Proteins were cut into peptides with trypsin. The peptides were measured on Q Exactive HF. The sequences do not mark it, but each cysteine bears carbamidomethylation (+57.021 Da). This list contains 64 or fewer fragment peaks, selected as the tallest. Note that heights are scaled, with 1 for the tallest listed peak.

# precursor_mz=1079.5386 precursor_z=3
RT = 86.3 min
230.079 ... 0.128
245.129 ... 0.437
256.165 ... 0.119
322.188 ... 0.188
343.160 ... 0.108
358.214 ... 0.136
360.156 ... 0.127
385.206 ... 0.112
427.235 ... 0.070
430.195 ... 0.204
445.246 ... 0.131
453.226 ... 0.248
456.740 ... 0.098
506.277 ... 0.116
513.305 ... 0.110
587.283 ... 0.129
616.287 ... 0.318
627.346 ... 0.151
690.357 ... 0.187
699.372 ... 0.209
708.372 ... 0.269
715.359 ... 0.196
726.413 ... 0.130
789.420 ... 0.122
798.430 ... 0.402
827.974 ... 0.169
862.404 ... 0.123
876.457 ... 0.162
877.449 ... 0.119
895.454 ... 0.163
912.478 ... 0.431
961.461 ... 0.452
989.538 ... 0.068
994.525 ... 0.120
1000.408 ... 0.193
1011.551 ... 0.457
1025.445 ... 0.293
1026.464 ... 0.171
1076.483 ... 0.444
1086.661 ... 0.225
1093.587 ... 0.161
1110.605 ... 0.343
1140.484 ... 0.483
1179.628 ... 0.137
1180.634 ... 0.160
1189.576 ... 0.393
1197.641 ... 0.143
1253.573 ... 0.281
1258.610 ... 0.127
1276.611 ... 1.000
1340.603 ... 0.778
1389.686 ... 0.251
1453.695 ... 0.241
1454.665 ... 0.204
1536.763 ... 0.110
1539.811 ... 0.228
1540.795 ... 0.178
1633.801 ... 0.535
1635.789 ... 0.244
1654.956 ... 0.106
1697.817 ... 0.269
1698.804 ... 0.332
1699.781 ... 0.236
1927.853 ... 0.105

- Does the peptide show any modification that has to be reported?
  Yes, report oxidation on M23.

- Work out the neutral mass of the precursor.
  It is 3235.594 Da, since (m/z − 1.00728) × 3 gives that value.

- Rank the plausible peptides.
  {"AALEKGEVNVVSINDPFISLDYM(ox)VYMFR": "near certain"}

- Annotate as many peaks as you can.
  230.079 [internal ND], 245.129 [internal PF], 256.165 [b3], 322.188 [y2], 343.160 [internal EVN], 358.214 [internal PFI], 360.156 [internal DPF], 385.206 [b4], 430.195 [internal SIND], 445.246 [internal PFIS], 453.226 [y3], 456.740 [b9++], 506.277 [b10++], 513.305 [b5], 616.287 [y4], 699.372 [b7], 715.359 [y5], 798.430 [b8], 862.404 [y6], 895.454 [b9-NH3], 912.478 [b9], 961.461 [y7-CH4SO], 994.525 [b10-NH3], 1011.551 [b10], 1025.445 [y7], 1076.483 [y8-CH4SO], 1093.587 [b11-NH3], 1110.605 [b11], 1140.484 [y8], 1179.628 [b12-H2O], 1180.634 [b12-NH3], 1189.576 [y9-CH4SO], 1197.641 [b12], 1253.573 [y9], 1276.611 [y10-CH4SO], 1340.603 [y10], 1389.686 [y11-CH4SO], 1453.695 [y11], 1536.763 [y12-CH4SO], 1539.811 [b15], 1633.801 [y13-CH4SO], 1697.817 [y13]

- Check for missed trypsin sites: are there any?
  Missed cleavages: 1; C-terminal to K5.

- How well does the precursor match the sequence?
  Taking 1079.5384 as the calculated m/z, the error equals +0.2 ppm.

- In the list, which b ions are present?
  b3, b4, b5, b7, b8, b9, b10, b11, b12 and b15.